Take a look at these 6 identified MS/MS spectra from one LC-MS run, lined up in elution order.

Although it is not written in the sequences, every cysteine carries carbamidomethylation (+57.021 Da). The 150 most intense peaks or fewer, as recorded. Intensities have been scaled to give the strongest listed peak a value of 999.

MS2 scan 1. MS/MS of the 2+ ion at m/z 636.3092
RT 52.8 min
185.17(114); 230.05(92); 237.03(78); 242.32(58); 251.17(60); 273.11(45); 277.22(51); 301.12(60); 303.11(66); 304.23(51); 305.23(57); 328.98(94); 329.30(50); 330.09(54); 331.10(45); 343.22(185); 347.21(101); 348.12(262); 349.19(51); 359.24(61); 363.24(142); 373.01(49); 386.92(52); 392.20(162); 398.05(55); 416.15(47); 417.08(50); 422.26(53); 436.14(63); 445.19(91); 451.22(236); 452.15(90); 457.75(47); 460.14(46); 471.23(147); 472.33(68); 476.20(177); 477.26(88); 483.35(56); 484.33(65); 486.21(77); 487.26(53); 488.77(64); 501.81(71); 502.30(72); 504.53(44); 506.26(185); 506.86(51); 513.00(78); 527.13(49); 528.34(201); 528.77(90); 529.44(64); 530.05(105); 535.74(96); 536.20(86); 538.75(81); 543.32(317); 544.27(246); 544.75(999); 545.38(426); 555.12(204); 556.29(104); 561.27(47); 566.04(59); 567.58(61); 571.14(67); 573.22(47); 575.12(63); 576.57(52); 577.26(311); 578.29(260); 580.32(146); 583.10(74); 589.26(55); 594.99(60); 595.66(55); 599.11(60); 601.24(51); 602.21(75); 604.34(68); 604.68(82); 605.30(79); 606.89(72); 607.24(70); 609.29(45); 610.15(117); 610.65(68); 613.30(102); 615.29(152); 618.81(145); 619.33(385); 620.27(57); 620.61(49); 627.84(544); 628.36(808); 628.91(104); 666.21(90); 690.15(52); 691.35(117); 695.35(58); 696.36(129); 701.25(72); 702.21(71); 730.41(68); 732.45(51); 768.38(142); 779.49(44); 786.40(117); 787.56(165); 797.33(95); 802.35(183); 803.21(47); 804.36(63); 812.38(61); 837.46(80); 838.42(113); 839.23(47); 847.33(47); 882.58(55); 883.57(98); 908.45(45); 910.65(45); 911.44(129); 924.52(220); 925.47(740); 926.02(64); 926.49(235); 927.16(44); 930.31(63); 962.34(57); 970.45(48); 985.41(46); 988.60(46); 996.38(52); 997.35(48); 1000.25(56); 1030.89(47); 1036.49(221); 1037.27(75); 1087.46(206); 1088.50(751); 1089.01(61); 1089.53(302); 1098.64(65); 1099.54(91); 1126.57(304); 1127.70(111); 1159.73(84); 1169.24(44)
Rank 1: IAYSM[+15.9949]ITEAEK (almost certain)
Modified residues: oxidation on M5
Elemental formula: C55H90N12O20S
Calculated monoisotopic mass: 1270.6115 Da
Peak identities:
185.17 → b2
347.21 → y3
348.12 → b3
476.20 → y4
544.75 → y9²⁺
577.26 → y5
695.35 → b6
768.38 → a7
837.46 → y7
924.52 → y8
925.47 → b8
996.38 → b9
1087.46 → y9

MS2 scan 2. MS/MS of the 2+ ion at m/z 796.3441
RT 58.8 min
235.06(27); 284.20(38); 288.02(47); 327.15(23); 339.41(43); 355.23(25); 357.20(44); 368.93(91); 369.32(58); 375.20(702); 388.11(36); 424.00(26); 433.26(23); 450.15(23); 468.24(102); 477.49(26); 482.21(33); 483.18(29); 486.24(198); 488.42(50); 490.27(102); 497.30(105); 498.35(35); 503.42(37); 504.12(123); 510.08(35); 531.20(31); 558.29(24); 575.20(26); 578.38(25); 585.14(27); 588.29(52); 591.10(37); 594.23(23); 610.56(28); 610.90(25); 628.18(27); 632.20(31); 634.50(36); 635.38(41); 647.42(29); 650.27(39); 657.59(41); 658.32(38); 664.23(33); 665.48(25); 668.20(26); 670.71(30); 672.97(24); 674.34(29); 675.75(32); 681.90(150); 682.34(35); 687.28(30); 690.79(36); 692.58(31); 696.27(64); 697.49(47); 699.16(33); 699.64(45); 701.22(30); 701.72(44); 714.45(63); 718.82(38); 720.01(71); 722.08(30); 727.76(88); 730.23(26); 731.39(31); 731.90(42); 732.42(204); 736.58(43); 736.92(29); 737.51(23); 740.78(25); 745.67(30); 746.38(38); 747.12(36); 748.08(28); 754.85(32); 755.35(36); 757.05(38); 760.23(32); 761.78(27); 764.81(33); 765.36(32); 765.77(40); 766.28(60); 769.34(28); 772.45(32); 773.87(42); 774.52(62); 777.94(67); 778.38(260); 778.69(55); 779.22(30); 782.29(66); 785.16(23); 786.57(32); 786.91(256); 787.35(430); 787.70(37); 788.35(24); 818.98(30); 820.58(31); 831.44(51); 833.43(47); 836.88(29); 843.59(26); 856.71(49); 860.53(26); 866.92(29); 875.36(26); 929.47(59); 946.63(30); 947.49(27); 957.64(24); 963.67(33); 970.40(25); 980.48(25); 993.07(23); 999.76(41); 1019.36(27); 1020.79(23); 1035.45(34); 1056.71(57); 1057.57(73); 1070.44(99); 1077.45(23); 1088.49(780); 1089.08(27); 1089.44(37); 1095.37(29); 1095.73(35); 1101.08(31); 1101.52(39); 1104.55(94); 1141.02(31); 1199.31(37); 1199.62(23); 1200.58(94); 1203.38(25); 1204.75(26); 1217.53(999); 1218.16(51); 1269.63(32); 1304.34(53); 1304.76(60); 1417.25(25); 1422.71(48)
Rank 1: STVSEPCGGDNIPSAT (highly likely)
Modified residues: only the fixed ones
Elemental formula: C63H102N18O28S
Calculated monoisotopic mass: 1590.6832 Da
Peak identities:
375.20 → y4 or b4
486.24 → b5-H2O
504.12 → b5
787.35 → parent-H2O²⁺
831.44 → y9
875.36 → b9
1070.44 → y11-H2O
1088.49 → y11
1104.55 → b11
1200.58 → b12-NH3 or y12-NH3
1217.53 → y12

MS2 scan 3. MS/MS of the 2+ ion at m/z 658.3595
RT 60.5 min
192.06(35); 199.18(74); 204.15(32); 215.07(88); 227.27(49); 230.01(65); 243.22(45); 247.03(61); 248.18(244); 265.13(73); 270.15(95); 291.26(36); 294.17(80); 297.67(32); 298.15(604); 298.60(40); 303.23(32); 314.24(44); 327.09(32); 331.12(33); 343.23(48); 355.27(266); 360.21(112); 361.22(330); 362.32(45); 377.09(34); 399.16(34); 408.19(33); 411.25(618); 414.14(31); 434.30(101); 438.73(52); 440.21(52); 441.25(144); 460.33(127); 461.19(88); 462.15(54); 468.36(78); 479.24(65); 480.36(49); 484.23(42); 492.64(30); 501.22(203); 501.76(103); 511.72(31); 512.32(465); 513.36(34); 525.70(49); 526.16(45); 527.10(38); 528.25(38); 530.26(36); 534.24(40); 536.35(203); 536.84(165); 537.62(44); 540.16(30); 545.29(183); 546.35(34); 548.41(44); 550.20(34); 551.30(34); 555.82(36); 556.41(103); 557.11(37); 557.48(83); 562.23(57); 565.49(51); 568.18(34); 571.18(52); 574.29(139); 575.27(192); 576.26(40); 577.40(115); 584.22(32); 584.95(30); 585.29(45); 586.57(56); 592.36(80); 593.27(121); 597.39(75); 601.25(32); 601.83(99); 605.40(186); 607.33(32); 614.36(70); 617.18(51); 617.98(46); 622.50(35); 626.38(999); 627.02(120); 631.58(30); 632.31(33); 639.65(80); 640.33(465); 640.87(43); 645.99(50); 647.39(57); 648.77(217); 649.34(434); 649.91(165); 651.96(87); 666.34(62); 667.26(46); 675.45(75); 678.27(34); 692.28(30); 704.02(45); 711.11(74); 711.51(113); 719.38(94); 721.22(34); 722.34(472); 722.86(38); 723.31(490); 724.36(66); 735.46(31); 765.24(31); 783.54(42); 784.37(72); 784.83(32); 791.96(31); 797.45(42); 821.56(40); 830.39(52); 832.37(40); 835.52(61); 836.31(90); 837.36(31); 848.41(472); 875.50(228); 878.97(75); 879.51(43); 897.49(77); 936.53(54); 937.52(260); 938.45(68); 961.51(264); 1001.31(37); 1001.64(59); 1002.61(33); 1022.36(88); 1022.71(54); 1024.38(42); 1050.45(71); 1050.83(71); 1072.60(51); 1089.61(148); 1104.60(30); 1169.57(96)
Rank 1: LLQIHNGVFM[+15.9949]K (almost certain)
Modified residues: oxidation on M10
Elemental formula: C60H98N16O15S
Calculated monoisotopic mass: 1314.7118 Da
Peak identities:
199.18 → a2
227.27 → b2
294.17 → y2
355.27 → b3
360.21 → b6²⁺
441.25 → y3
468.36 → b4
545.29 → y9²⁺
577.40 → a5
597.39 → y5
601.83 → y10²⁺
605.40 → b5
649.34 → parent-H2O²⁺
711.51 → y6
719.38 → b6
848.41 → y7
875.50 → b8
961.51 → y8
1089.61 → y9
1169.57 → b10

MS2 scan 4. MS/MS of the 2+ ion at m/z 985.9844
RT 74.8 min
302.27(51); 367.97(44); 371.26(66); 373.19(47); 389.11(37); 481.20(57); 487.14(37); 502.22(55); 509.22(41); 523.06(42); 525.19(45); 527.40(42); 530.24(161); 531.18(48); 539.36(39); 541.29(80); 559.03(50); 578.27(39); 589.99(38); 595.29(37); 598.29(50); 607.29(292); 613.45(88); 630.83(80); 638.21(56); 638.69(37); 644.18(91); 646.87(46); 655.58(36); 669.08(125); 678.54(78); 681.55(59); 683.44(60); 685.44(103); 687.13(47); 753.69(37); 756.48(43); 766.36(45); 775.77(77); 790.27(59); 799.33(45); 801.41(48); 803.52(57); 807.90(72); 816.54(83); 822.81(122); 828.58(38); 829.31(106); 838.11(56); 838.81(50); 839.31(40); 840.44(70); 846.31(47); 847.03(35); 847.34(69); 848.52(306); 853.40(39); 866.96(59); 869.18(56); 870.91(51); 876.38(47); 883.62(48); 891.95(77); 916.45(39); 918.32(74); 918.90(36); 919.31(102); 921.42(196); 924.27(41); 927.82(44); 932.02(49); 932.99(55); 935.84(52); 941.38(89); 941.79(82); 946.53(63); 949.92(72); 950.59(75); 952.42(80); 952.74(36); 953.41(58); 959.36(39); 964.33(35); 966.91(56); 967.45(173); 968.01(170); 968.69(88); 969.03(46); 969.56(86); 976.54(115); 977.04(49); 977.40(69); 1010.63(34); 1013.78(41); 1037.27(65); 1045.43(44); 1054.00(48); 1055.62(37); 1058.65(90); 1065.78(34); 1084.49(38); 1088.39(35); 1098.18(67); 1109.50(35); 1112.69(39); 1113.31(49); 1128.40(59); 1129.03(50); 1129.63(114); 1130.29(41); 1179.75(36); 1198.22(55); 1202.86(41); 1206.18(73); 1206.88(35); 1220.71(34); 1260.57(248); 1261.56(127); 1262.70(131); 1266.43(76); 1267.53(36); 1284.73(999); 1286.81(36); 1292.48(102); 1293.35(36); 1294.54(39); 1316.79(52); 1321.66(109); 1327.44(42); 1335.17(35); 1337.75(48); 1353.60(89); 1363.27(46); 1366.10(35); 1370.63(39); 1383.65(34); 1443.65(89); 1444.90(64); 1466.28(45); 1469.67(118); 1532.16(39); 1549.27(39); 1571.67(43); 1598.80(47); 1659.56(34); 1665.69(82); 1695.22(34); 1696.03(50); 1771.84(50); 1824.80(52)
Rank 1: DSWLGQPEAPSPVPHPTR (highly likely)
Modified residues: none
Elemental formula: C88H131N25O27
Calculated monoisotopic mass: 1969.9646 Da
Peak identities:
371.26 → b3-H2O
373.19 → y3
389.11 → b3
502.22 → b4
530.24 → y10²⁺
541.29 → b5-H2O
607.29 → y5
766.36 → b7-H2O
803.52 → y7
848.52 → b16²⁺
967.45 → b9-NH3
1058.65 → y10
1284.73 → y12
1443.65 → b14-H2O
1469.67 → y14
1598.80 → b15

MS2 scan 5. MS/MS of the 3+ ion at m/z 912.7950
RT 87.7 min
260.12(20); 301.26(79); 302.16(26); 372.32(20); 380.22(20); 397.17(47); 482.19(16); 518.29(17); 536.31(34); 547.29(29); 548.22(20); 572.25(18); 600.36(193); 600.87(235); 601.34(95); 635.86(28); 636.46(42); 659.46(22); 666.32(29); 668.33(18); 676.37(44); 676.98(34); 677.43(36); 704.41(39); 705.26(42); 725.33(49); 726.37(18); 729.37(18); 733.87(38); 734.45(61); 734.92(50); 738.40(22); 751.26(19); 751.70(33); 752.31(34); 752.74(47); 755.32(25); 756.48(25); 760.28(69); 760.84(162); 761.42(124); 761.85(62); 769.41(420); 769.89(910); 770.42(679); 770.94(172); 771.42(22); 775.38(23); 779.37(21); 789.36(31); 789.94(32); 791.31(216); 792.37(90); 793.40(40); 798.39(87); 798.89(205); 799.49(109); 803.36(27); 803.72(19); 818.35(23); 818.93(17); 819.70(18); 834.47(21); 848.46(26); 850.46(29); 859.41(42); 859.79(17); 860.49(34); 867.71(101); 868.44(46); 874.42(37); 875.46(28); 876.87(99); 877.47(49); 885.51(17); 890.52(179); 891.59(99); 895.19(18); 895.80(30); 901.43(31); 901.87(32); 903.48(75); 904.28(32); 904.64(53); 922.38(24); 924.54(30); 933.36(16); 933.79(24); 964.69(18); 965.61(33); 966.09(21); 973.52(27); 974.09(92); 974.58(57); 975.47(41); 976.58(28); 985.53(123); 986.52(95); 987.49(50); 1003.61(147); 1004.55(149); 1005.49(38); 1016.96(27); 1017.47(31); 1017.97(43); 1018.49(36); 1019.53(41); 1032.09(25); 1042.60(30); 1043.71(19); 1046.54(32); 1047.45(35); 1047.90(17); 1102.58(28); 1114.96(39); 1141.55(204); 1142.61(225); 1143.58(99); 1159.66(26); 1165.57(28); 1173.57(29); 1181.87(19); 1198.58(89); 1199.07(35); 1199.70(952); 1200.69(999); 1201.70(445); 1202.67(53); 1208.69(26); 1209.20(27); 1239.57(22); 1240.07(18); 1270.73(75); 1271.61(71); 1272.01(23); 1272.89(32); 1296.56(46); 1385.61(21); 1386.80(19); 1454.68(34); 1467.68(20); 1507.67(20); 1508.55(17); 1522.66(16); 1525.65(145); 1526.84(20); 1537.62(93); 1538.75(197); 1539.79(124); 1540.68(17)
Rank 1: ASYSTGHPAIGVGPGNAPVLVDETADLK (almost certain)
Modified residues: none
Elemental formula: C120H190N32O41
Calculated monoisotopic mass: 2735.3766 Da
Peak identities:
547.29 → y5
676.98 → b15²⁺
704.41 → b7
733.87 → b16²⁺
769.41 → b17²⁺
791.31 → y7
792.37 → y7 iso1
798.89 → y16²⁺
867.71 → b19²⁺ or y18-H2O²⁺
876.87 → y18²⁺
890.52 → y8
891.59 → y8 iso1
973.52 → b21²⁺
985.53 → b10
1003.61 → y9
1042.60 → b11
1043.71 → b11 iso1
1102.58 → y10
1141.55 → b12
1198.58 → b13
1199.70 → y11
1270.73 → y12
1271.61 → y12 iso1
1538.75 → y15
1539.79 → y15 iso1

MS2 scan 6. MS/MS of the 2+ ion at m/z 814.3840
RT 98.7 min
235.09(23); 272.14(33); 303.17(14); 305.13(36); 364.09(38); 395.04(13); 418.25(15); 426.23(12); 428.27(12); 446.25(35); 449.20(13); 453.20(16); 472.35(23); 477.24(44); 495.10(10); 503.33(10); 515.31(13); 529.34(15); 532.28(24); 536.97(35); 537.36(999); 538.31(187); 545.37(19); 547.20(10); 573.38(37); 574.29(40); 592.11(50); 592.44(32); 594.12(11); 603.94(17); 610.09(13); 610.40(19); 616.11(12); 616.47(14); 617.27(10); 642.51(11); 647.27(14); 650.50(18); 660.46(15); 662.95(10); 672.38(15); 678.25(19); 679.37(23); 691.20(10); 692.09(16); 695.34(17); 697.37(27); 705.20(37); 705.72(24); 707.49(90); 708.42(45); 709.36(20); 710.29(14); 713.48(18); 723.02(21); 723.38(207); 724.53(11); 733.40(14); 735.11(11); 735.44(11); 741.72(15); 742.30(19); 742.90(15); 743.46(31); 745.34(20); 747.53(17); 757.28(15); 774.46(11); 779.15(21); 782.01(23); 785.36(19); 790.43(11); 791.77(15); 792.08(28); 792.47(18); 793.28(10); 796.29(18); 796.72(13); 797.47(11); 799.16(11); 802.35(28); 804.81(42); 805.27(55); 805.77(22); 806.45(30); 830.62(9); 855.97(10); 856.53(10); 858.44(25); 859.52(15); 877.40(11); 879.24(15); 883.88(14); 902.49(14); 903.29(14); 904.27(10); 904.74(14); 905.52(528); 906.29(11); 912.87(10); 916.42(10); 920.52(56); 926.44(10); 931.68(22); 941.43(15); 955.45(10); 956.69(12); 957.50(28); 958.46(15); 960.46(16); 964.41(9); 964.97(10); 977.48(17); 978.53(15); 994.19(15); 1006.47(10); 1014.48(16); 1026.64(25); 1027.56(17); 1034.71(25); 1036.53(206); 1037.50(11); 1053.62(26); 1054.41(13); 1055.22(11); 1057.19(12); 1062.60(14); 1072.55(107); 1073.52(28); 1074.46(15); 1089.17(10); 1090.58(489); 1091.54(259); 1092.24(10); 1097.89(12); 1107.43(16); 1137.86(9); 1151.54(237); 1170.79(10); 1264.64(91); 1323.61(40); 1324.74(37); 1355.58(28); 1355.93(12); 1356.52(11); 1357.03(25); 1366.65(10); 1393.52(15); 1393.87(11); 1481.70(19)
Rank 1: YAELDMPEFNISAK (almost certain)
Modified residues: none
Elemental formula: C73H110N16O24S
Calculated monoisotopic mass: 1626.7600 Da
Peak identities:
235.09 → b2
305.13 → y3
364.09 → b3
477.24 → b4
532.28 → y5
574.29 → b5-H2O
679.37 → y6
697.37 → y12²⁺
723.38 → b6
724.53 → b6 iso1
802.35 → b7-H2O
905.52 → y8
1036.53 → y9
1037.50 → y9 iso1
1151.54 → y10
1264.64 → y11
1323.61 → b11
1324.74 → b11 iso1

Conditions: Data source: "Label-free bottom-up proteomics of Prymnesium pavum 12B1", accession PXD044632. The sample is from Prymnesium parvum. Sample details: strain: 12B1; material: lyophilized cell pellet; extract: tryptic peptides (urea/SDS lysate). Digestion: trypsin. The instrument in this experiment was Orbitrap Fusion; ions were fragmented by CID. Fragment tolerance: 0.5 m/z.